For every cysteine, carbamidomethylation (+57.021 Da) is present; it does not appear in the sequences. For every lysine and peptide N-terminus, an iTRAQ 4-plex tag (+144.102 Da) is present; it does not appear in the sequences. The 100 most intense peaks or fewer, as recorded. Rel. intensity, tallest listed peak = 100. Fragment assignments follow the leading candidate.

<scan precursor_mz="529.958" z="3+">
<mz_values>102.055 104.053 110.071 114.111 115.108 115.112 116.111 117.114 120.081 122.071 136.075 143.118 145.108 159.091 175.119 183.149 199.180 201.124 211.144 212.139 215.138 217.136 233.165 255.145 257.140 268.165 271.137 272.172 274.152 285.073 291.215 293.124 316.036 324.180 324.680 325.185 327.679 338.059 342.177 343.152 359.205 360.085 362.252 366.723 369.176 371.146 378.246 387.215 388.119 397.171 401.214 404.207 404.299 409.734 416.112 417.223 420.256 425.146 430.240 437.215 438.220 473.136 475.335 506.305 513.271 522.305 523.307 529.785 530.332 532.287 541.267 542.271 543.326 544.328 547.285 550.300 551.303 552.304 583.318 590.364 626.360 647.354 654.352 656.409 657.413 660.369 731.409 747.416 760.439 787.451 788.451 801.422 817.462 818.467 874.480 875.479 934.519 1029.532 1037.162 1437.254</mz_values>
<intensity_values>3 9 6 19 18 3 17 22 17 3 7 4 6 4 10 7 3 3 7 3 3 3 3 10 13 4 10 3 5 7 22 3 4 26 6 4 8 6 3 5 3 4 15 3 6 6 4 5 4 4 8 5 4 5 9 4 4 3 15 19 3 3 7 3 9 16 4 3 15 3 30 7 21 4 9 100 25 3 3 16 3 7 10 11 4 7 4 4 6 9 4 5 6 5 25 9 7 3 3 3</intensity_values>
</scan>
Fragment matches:
175.119 → y1
272.172 → y2
359.205 → y3
430.240 → y4
543.326 → y5
656.409 → y6
787.451 → y7
934.519 → y8
404.207 → b2
541.267 → b3
271.137 → b3++
654.352 → b4
327.679 → b4++
801.422 → b5
401.214 → b5++
255.145 → y2-NH3
342.177 → y3-NH3
513.271 → a3
626.360 → a4
104.053 → Imm-M
110.071 → Imm-H
120.081 → Imm-F
145.108 → cleaved tag
114.111 → reporter ion
115.108 → reporter ion
115.112 → reporter ion
116.111 → reporter ion
117.114 → reporter ion
542.271 → b3 isotope
544.328 → y5 isotope
657.413 → y6 isotope
788.451 → y7 isotope
Interpretation: MQHLFMILASPR (99%)
Monoisotopic mass: 1586.8547 Da
Explained intensity: 37%
Bond coverage: 10 of 11
Organism: Mus musculus
Precursor neutral mass: 1586.852 Da

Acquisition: Species: Mus musculus. Recorded for this sample: material: sperm; itraq mix: Cmtm4 knockout and wild type. Digestion enzyme: trypsin. Instrument for these spectra: Q Exactive.